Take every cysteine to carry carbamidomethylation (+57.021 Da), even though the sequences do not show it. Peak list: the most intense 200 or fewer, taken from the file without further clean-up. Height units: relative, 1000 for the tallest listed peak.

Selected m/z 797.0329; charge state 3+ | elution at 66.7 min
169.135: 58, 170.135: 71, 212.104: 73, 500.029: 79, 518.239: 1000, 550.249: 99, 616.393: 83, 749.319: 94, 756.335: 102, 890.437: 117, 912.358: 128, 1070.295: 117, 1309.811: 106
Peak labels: 212.104 -> PGG internal | 518.239 -> y5 | 749.319 -> y7 | 912.358 -> y8
Best candidate: DALNEYTQTIGSALYACPGGCK [toss-up]

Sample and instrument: Sample conditions: organism: Bacillus sp. Peptides were produced with trypsin as the protease.